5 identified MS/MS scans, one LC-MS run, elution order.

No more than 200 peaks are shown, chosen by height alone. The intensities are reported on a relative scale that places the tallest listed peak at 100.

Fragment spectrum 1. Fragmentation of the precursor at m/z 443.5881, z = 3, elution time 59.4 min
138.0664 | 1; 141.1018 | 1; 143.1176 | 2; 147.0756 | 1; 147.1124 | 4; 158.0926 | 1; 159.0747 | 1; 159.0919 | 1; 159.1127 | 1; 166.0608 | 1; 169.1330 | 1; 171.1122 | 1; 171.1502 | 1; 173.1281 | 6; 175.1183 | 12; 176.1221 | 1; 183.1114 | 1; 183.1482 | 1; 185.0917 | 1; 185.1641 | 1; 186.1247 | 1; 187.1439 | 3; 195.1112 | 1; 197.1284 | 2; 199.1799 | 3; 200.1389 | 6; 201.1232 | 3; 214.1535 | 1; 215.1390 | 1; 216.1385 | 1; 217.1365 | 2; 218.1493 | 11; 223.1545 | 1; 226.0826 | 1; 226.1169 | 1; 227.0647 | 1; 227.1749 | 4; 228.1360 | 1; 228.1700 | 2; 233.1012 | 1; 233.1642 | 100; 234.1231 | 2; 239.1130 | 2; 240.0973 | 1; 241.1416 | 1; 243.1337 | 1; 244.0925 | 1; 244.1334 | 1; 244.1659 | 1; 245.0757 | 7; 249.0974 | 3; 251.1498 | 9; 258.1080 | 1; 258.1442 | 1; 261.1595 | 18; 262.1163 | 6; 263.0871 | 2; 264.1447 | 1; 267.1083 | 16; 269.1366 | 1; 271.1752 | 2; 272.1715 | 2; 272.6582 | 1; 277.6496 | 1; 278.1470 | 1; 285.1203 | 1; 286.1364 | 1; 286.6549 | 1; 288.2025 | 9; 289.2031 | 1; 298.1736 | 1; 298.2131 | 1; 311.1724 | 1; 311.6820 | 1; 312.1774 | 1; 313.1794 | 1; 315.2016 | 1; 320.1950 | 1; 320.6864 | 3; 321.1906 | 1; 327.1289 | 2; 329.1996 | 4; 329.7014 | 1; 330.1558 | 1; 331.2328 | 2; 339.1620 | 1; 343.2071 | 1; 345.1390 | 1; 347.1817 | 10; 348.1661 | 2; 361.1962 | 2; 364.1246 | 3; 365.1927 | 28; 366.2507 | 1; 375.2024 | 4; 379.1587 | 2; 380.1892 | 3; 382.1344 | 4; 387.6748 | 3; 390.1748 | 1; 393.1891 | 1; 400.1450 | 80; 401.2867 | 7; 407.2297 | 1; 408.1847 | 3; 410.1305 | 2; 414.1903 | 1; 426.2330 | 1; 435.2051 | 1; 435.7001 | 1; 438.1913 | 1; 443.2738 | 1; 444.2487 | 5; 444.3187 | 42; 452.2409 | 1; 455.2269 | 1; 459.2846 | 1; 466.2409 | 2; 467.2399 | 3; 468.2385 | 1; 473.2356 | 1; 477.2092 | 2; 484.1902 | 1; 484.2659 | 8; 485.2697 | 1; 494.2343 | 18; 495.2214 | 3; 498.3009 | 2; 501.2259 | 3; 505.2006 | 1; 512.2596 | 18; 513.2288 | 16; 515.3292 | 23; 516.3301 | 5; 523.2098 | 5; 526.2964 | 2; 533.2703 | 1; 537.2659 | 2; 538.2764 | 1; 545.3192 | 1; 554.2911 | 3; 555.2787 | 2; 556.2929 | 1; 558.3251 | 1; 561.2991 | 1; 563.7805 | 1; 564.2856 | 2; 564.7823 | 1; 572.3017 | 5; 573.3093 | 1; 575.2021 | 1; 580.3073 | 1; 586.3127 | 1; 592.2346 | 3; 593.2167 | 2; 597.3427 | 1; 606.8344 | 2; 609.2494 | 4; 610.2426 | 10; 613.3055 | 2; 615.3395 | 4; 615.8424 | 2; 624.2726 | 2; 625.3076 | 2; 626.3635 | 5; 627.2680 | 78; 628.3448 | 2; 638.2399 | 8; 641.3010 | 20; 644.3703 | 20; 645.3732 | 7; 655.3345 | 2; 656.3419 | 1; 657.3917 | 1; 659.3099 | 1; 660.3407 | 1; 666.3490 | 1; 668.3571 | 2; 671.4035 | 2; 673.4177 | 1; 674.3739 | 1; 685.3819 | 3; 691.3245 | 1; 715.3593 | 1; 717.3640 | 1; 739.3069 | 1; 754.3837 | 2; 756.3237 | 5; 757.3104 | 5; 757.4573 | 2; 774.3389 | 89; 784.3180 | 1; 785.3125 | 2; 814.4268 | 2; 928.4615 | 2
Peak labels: {"515.3292": "y4", "644.3703": "y5", "175.1183": "y1", "288.2025": "y2", "401.2867": "y3", "645.3732": "y5 13C", "572.3017": "b5", "516.3301": "y4 13C", "626.3635": "y5-H2O", "615.3395": "y10(2+)", "685.3819": "b6", "554.2911": "b5-H2O", "498.3009": "y4-NH3", "228.1700": "b2", "757.4573": "y6", "555.2787": "b5-NH3", "928.4615": "b8", "606.8344": "y10-NH3(2+)", "615.8424": "y10(2+) 13C", "271.1752": "y2-NH3", "668.3571": "b6-NH3", "814.4268": "b7", "277.6496": "b5-H2O(2+)", "573.3093": "b5 13C", "158.0926": "y1-NH3", "286.6549": "b5(2+)", "176.1221": "y1 13C", "289.2031": "y2 13C", "657.3917": "a6"}
Top hit: VKEQSLENLIR
Assignment confidence: high
Bonds covered: 8 of 10 | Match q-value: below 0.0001

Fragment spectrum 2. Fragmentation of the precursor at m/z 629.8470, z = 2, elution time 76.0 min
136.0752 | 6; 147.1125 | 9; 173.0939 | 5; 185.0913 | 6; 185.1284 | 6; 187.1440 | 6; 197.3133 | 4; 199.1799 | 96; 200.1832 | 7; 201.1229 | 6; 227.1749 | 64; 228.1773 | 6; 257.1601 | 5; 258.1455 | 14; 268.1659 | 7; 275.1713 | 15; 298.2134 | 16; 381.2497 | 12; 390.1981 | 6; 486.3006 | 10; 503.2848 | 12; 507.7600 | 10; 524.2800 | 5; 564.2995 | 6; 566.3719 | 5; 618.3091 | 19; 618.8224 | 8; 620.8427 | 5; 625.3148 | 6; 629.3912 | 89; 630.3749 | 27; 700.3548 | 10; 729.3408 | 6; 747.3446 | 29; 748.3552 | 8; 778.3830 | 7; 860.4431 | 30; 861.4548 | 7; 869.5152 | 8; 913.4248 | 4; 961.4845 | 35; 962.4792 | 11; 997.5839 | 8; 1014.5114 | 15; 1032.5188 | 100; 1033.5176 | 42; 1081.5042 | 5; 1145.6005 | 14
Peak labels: {"1032.5188": "y9", "199.1799": "a2", "227.1749": "b2", "1033.5176": "y9 13C", "961.4845": "y8", "860.4431": "y7", "747.3446": "y6", "618.3091": "y5", "298.2134": "b3", "275.1713": "y2", "1014.5114": "y9-H2O", "258.1455": "y2-NH3", "1145.6005": "y10", "381.2497": "b4-H2O", "503.2848": "y4", "962.4792": "y8 13C", "507.7600": "y9-H2O(2+)", "147.1125": "y1", "200.1832": "a2 13C", "228.1773": "b2 13C", "390.1981": "y3", "185.1284": "int. LA", "564.2995": "y10-H2O(2+)", "729.3408": "y6-H2O", "257.1601": "y2-H2O", "620.8427": "parent-H2O(2+)", "173.0939": "int. AT"}
Top hit: ILATIEDLDQK
Assignment confidence: very high
Bonds covered: 10 of 10 | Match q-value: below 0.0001

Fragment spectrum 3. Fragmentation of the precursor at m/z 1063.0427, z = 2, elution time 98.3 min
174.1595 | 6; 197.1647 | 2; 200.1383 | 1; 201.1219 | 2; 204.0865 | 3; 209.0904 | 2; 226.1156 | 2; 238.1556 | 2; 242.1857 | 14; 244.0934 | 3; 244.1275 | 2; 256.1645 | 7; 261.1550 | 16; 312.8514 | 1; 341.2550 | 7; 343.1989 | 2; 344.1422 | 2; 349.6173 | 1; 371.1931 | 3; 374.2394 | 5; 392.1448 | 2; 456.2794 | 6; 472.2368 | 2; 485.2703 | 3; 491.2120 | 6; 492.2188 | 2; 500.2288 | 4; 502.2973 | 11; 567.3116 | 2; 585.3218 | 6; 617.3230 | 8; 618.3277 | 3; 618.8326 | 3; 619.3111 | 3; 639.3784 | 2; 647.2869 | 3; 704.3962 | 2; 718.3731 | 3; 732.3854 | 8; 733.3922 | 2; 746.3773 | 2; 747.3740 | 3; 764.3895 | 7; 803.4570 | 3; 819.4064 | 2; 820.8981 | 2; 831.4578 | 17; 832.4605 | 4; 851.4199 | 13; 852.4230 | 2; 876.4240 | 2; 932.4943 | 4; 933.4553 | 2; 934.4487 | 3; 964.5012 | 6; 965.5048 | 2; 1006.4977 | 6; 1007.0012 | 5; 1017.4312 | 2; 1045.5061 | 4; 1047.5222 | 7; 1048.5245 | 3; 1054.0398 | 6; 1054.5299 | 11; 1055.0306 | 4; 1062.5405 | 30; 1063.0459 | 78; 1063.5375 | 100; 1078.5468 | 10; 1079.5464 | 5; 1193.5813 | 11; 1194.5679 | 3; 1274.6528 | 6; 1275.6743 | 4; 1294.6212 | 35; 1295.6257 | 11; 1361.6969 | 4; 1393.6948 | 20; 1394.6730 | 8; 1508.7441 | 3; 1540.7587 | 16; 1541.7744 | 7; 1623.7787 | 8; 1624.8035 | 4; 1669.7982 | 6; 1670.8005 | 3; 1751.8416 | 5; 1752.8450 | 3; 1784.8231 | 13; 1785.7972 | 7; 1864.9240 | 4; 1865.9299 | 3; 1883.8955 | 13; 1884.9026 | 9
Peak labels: {"1063.0459": "parent(2+)", "1294.6212": "y11", "1393.6948": "y12", "831.4578": "b7", "1540.7587": "y13", "261.1550": "y2", "242.1857": "b2", "1784.8231": "y15", "1883.8955": "y16", "851.4199": "y7", "1193.5813": "y10", "1054.5299": "parent-NH3(2+)", "1295.6257": "y11 13C", "502.2973": "y4", "1078.5468": "y9", "1884.9026": "y16 13C", "732.3854": "b6", "1623.7787": "b14", "617.3230": "y5", "341.2550": "b3", "764.3895": "y6", "1047.5222": "b9", "1541.7744": "y13 13C", "1669.7982": "y14", "1006.4977": "y17(2+)", "456.2794": "b4", "1054.0398": "parent-H2O(2+)", "491.2120": "int. VDEF", "1274.6528": "b11", "585.3218": "b5", "964.5012": "y8", "374.2394": "y3", "1007.0012": "y17(2+) 13C", "1079.5464": "y9 13C", "1751.8416": "b15", "1055.0306": "parent-NH3(2+) 13C", "932.4943": "b8", "1361.6969": "b12", "1864.9240": "b16", "832.4605": "b7 13C", "485.2703": "y4-NH3", "1670.8005": "y14 13C", "1865.9299": "b16 13C", "1048.5245": "b9 13C", "1752.8450": "b15 13C", "618.3277": "y5 13C", "1508.7441": "b13", "803.4570": "a7", "244.0934": "int. DQ", "876.4240": "b15(2+)", "852.4230": "y7 13C", "704.3962": "a6", "965.5048": "y8 13C", "472.2368": "int. KVDE", "733.3922": "b6 13C", "343.1989": "int. KVD", "933.4553": "y16-H2O(2+)", "244.1275": "y2-NH3", "201.1219": "int. VT", "392.1448": "int. DEF", "746.3773": "y6-H2O", "492.2188": "int. VDEF 13C", "567.3116": "b5-H2O", "344.1422": "int. VDE"}
Top hit: IKVDEFVTDNLSFDQINK
Assignment confidence: very high
Bonds covered: 16 of 17 | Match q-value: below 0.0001

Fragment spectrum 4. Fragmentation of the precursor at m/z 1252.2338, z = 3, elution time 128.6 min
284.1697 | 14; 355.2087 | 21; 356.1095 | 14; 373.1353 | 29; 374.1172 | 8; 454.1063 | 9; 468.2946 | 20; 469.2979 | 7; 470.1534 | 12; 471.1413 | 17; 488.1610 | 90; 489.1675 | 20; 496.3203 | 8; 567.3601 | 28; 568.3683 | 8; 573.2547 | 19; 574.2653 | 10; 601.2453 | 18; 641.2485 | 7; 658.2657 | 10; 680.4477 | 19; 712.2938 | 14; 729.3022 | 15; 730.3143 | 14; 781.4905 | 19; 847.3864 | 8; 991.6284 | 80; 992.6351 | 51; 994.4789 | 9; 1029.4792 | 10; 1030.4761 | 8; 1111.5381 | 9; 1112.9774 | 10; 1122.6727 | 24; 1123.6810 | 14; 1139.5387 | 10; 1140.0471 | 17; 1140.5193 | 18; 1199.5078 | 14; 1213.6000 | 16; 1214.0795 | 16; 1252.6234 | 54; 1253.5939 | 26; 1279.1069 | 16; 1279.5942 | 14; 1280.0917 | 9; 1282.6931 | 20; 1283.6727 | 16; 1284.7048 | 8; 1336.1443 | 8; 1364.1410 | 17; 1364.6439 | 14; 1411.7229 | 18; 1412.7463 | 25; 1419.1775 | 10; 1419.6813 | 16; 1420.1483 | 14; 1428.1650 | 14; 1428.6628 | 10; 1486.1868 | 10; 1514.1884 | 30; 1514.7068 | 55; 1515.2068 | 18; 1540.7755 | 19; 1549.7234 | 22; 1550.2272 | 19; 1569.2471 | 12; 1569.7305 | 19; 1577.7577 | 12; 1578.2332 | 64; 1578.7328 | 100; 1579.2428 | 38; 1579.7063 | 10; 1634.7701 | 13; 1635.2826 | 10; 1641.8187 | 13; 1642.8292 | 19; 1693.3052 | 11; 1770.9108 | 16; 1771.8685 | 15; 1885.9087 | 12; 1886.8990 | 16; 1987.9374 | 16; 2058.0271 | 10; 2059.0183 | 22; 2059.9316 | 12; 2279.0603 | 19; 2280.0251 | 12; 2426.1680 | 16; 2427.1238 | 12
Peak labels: {"488.1610": "b4", "991.6284": "y9", "992.6351": "y9 13C", "373.1353": "b3", "567.3601": "y5", "1122.6727": "y10", "2059.0183": "y18 13C", "355.2087": "y3", "1282.6931": "y11", "468.2946": "y4", "489.1675": "b4 13C", "1540.7755": "y13", "573.2547": "a5", "1642.8292": "y14 13C", "680.4477": "y6", "781.4905": "y7", "1411.7229": "y12", "601.2453": "b5", "1140.0471": "y20(2+) 13C", "471.1413": "b4-NH3", "1419.6813": "y25-NH3(2+) 13C", "1770.9108": "y15", "1886.8990": "y16 13C", "729.3022": "b7", "1123.6810": "y10 13C", "284.1697": "y2", "1199.5078": "b12", "356.1095": "b3-NH3", "1641.8187": "y14", "470.1534": "b4-H2O", "1885.9087": "y16", "1577.7577": "y29(2+)", "1569.2471": "y29-NH3(2+)", "2058.0271": "y18", "1029.4792": "y18(2+)", "1139.5387": "y20(2+)", "658.2657": "b6", "1419.1775": "y25-NH3(2+)", "568.3683": "y5 13C", "496.3203": "y9(2+)", "374.1172": "int. EED", "641.2485": "b6-NH3", "469.2979": "y4 13C"}
Top hit: NEEDIGAGDQGLMFGYATDETEEC[Carbamidomethyl]MPLTIVLAHK
Assignment confidence: very high
Bonds covered: 22 of 33 | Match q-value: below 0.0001

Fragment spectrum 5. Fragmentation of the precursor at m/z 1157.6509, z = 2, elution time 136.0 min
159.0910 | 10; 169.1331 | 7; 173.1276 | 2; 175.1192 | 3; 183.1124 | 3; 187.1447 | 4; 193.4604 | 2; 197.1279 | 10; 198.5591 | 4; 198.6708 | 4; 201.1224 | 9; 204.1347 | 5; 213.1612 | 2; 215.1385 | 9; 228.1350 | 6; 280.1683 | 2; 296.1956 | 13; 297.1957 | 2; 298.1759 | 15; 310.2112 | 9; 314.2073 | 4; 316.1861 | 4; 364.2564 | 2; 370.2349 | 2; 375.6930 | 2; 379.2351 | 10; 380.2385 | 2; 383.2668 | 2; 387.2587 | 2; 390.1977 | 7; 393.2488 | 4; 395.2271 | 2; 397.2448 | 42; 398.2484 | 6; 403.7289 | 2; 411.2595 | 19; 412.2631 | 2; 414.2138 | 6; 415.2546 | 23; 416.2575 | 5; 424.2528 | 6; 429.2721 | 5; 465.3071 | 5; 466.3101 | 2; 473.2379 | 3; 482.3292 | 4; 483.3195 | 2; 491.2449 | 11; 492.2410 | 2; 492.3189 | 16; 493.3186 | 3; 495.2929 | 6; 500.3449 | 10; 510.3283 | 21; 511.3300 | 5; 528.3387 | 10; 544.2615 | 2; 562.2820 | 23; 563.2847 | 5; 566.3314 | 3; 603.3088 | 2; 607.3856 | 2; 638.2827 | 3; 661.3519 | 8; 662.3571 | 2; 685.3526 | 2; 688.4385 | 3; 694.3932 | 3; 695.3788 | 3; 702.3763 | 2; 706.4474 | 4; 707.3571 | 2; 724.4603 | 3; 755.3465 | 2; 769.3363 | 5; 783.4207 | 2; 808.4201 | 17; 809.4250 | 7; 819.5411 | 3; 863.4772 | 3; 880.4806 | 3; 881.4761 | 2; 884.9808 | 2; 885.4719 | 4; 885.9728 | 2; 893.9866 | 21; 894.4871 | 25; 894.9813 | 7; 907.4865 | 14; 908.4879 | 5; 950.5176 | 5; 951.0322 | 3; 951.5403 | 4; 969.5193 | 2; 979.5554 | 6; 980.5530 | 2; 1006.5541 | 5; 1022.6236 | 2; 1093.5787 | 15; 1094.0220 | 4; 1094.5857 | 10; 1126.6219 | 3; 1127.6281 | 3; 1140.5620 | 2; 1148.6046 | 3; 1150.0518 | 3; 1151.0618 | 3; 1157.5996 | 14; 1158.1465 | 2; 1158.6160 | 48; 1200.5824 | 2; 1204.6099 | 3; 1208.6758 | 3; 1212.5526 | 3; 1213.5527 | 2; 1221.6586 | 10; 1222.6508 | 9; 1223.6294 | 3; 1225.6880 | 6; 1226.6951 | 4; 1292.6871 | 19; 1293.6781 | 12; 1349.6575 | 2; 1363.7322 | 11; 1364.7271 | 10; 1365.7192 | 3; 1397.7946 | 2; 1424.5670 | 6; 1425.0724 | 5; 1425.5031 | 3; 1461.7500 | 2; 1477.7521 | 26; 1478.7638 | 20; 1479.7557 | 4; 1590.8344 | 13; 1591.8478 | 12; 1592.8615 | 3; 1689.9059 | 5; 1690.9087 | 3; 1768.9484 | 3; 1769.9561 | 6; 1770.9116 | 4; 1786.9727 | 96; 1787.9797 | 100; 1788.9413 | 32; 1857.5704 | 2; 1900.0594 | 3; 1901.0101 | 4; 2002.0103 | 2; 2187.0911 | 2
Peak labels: {"1787.9797": "y18 13C", "1786.9727": "y18", "397.2448": "b4-H2O", "1477.7521": "y15", "894.4871": "y18(2+) 13C", "415.2546": "b4", "562.2820": "y6", "510.3283": "b5-H2O", "893.9866": "y18(2+)", "1478.7638": "y15 13C", "1292.6871": "y13", "411.2595": "int. TLPV", "808.4201": "y8", "1093.5787": "y11", "298.1759": "int. TLT-H2O", "907.4865": "y9", "1590.8344": "y16", "296.1956": "b3-H2O", "1591.8478": "y16 13C", "491.2449": "y5", "1363.7322": "y14", "528.3387": "b5", "1221.6586": "y12", "1364.7271": "y14 13C", "197.1279": "int. PV", "1094.5857": "y11 13C", "500.3449": "a5", "201.1224": "b2", "215.1385": "int. TL", "310.2112": "int. LPV", "661.3519": "y7", "894.9813": "y18(2+) 13C2", "169.1331": "int. PV-CO", "390.1977": "y4", "809.4250": "y8 13C", "1769.9561": "y18-NH3", "495.2929": "int. PVLNA", "228.1350": "int. LN", "398.2484": "b4-H2O 13C", "424.2528": "int. PVLN", "429.2721": "int. TLTL", "1006.5541": "y10", "950.5176": "y19(2+)", "416.2575": "b4 13C", "1689.9059": "y17", "908.4879": "y9 13C", "204.1347": "y2", "511.3300": "b5-H2O 13C", "563.2847": "y6 13C", "706.4474": "b7-H2O", "316.1861": "int. TLT", "1479.7557": "y15 13C2", "885.4719": "y18-NH3(2+)", "187.1447": "int. TL-CO", "314.2073": "b3", "183.1124": "b2-H2O", "1365.7192": "y14 13C2", "566.3314": "int. PVLNAA", "1768.9484": "y18-H2O", "819.5411": "b8-H2O", "1592.8615": "y16 13C2", "473.2379": "y5-H2O", "1900.0594": "y19", "724.4603": "b7", "1690.9087": "y17 13C", "1204.6099": "y12-NH3", "387.2587": "a4", "412.2631": "int. TLPV 13C", "607.3856": "b6-H2O", "662.3571": "y7 13C", "884.9808": "y18-H2O(2+)", "1022.6236": "b10", "885.9728": "y18-NH3(2+) 13C", "213.1612": "int. VL", "173.1276": "a2", "297.1957": "b3-H2O 13C"}
Top hit: VTLTLPVLNAAQSVVFVATGEGK
Assignment confidence: very high
Bonds covered: 19 of 22 | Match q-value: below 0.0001

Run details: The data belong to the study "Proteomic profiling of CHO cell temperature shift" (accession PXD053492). Biological source: Cricetulus griseus. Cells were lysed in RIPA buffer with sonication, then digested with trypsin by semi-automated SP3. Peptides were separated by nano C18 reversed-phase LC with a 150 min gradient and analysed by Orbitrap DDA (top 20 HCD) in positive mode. Sample conditions: strain: CHO-K1 (monoclonal antibody producing); material: cells; medium: SFM-II; treatment: 37 °C (no shift). Protease for the digest: trypsin. Precursors were fragmented using HCD; instrument: Orbitrap Eclipse.